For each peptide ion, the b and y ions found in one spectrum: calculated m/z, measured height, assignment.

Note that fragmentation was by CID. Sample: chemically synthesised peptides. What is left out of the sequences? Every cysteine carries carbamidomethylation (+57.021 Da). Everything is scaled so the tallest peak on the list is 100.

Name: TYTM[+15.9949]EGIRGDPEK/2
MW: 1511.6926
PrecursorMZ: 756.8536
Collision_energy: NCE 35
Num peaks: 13
373.208 60 y3
545.257 4 y5
624.798 6 y11++
642.244 4 b5
683.801 4 b12++
701.358 6 y6
706.330 4 y12++
871.463 8 y8
968.451 4 b8
1000.506 2 y9
1140.499 100 b10
1248.589 4 y11
1366.594 6 b12

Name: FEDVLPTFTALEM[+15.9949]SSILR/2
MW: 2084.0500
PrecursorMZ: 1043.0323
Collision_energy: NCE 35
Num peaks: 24
392.145 8 b3
488.319 3 y4
491.214 5 b4
575.351 3 y5
604.298 21 b5
722.387 5 y6
741.387 10 y13++
797.929 10 y14++
802.398 1 b7
851.429 9 y7
904.977 2 y16++
949.467 7 b8
964.513 8 y8
1035.550 5 y9
1121.551 2 b10
1136.598 16 y10
1234.635 4 b11
1283.666 4 y11
1363.678 2 b12
1384.714 3 y12
1481.767 100 y13
1594.851 9 y14
1797.862 1 b16
1910.946 1 b17

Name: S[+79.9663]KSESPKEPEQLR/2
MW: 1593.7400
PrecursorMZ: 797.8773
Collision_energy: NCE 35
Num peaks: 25
288.203 1 y2
296.101 2 b2
383.133 1 b3
416.262 13 y3
498.777 6 y8++
512.175 6 b4
542.293 7 y9++
545.304 1 y4
599.207 4 b5
606.815 6 y10++
642.357 100 y5
650.331 64 y11++
696.260 2 b6
710.821 3 b12++
714.378 55 y12++
771.400 27 y6
824.355 3 b7
899.495 4 y7
953.398 7 b8
996.547 59 y8
1083.579 38 y9
1179.493 3 b10
1212.622 25 y10
1299.654 28 y11
1420.636 3 b12

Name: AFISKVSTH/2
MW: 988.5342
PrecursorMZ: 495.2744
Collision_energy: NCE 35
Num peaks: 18
156.077 16 y1
219.113 46 b2
257.124 4 y2
286.164 3 y5++
329.680 6 y6++
332.197 20 b3
344.156 14 y3
386.222 93 y7++
419.229 9 b4
443.225 26 y4
459.756 30 y8++
547.324 5 b5
571.320 20 y5
646.392 8 b6
658.352 100 y6
733.424 6 b7
771.436 67 y7
834.472 13 b8